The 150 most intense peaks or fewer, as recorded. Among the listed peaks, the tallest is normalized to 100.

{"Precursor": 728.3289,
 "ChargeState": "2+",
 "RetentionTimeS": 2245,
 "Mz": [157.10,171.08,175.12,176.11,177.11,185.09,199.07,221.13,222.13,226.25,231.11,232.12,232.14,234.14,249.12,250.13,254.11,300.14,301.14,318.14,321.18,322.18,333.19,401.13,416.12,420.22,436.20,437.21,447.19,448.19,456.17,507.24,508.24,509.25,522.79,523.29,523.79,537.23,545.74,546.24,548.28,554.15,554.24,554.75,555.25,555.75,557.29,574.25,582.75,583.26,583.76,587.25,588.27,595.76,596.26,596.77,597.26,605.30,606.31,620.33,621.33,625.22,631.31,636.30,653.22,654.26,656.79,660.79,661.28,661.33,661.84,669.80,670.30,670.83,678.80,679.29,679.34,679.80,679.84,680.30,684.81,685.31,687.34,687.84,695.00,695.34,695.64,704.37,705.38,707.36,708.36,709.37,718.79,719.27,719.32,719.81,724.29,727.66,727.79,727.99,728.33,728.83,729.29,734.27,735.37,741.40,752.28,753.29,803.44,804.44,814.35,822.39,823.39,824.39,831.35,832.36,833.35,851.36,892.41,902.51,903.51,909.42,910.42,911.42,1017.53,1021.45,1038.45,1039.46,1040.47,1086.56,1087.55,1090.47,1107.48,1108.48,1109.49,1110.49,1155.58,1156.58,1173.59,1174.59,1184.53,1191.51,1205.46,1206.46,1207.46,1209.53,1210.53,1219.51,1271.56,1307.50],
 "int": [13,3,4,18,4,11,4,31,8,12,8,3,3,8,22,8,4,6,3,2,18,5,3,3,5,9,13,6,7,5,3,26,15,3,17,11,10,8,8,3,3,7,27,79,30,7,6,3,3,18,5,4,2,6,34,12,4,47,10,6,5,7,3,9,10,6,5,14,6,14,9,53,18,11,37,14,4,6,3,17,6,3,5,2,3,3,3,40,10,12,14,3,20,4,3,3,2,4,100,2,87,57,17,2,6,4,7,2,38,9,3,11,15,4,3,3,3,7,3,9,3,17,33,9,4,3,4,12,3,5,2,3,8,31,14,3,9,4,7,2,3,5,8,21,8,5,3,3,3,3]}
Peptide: SPSS(+79.97)DVVVGQSTGR
P(correct): 0.95
Alternative assignments: none found
Mass error: +2.1 ppm
Explained intensity: 28%
Bond coverage: 13 of 13
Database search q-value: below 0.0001
Order taken from the database: none
Peak identities:
a2 157.10
y1 175.12
b2 185.09
y2 232.14
b3-H2O 254.11
y3 333.19
y4 420.22
b5-H3PO4 456.17
y5 548.28
b5 554.15
y6-NH3 588.27
y6 605.30
y6 M+1 606.31
a6 625.22
b6 653.22
parent-H3PO4²⁺ 679.34
parent-H3PO4²⁺ M+1 679.84
y13²⁺ 684.81
y13²⁺ M+1 685.31
y7-NH3 687.34
y7 704.37
y7 M+1 705.38
parent-H2O²⁺ 719.32
parent-NH3²⁺ 719.81
a7 724.29
parent²⁺ 728.33
parent²⁺ M+1 728.83
b7-H2O 734.27
b7 752.28
b7 M+1 753.29
y8 803.44
y8 M+1 804.44
b8-H2O 833.35
b8 851.36
y9 902.51
y9 M+1 903.51
y10 1017.53
y11-H3PO4 1086.56
y11-H3PO4 M+1 1087.55
y12-H3PO4 1173.59
y12-H3PO4 M+1 1174.59
y11 1184.53
y12 1271.56

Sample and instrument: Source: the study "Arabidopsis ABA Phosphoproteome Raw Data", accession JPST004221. Material from Arabidopsis thaliana was analysed. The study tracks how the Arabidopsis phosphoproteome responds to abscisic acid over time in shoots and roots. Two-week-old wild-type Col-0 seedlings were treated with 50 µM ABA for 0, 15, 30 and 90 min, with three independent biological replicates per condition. Conditions of this sample: strain: Col-0; genotype: wild type; material: shoot; treatment: abscisic acid (ABA); dose: 50 µM; time: 90 min; extract: phosphopeptide enrichment (HAMMOC). Cleavage enzyme: trypsin. Peptides were fragmented with HCD and the spectra were recorded on Q Exactive.